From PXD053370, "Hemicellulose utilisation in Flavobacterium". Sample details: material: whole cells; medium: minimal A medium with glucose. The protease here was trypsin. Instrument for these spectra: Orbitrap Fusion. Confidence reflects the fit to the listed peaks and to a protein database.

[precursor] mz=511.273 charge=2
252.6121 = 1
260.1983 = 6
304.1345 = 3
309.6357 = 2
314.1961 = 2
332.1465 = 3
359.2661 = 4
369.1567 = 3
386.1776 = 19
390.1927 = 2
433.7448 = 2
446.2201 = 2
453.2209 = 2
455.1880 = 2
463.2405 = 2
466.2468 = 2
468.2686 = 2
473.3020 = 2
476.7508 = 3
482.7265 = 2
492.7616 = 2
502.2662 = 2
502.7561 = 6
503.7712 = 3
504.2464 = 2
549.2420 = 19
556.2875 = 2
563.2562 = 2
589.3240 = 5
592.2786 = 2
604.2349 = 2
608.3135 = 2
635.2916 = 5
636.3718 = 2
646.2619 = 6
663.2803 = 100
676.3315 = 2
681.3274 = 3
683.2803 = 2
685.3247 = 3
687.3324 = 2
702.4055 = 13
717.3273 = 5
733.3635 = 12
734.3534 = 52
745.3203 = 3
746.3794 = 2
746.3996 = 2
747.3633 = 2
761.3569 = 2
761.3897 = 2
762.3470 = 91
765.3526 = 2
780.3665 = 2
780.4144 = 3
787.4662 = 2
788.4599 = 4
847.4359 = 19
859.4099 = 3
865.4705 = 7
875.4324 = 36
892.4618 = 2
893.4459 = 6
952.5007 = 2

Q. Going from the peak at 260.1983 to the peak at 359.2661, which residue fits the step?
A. For a gap of 99.0678, the match is valine (V), with residue mass 99.0684.

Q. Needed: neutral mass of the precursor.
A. (m/z − 1.00728) × 2 = 1020.531 Da.

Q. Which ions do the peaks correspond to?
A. 260.1983 is y(2) +LK, 359.2661 is y(3) +V, 473.3020 is y(4) +N, 636.3718 is y(5) +Y, 386.1776 is b(3) +RND, 549.2420 is b(4) +Y, 663.2803 is b(5) +N, 332.1465 is b(5)^2+, 762.3470 is b(6) +V, 875.4324 is b(7) +L, 847.4359 is y(7)-H2O, 369.1567 is b(3)-NH3, 646.2619 is b(5)-NH3, 745.3203 is b(6)-NH3, 635.2916 is a(5), 734.3534 is a(6), 502.2662 is prec-H2O^2+, 502.7561 is prec-NH3^2+

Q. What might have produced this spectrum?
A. RNDYNVLK 98%

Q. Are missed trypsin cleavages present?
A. The peptide has 1, after R1.

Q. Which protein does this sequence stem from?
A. Uncharacterized protein (UN65_01110, A0AAI8GA80, Flavobacterium columnare), residues 176 to 183; it is shared, with other genes numbering 2.